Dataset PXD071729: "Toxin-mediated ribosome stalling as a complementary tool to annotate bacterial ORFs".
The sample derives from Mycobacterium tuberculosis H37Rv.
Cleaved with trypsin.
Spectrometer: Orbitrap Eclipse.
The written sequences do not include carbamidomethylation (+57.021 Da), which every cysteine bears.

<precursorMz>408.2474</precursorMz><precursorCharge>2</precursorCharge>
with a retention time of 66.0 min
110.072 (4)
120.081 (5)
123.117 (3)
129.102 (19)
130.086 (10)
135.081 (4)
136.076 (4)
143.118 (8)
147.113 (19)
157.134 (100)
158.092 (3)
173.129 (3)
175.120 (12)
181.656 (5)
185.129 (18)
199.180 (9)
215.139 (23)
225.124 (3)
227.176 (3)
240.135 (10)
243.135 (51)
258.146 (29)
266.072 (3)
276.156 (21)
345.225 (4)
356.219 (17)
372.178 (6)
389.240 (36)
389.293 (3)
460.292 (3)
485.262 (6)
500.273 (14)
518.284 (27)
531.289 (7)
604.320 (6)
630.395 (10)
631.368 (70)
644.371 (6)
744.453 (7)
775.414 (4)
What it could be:
1. ALLELEK | 99%
Modifications: none
Molecular formula: C37H66N8O12
Precursor error: +0.3 ppm
Intensity explained: 82%
Bond coverage: 6 of 6
Protein: Methylated-DNA--protein-cysteine methyltransferase (ogt, P9WJW5)
Residues: 148-154
Protein's organism: Mycobacterium tuberculosis
Neutral mass: 814.480 Da
Fragment matches:
y1-H2O 129.102
y1-NH3 130.086
y1 147.113
a2 157.134
b2 185.129
internal LL-CO 199.180
internal LE-CO 215.139
internal LE-H2O 225.124
internal LL 227.176
internal LE 243.135
y2-H2O 258.146
y2 276.156
internal LLE 356.219
internal ELE 372.178
y3 389.240
internal LELE 485.262
y4-H2O 500.273
y4 518.284
y5 631.368
y6 744.453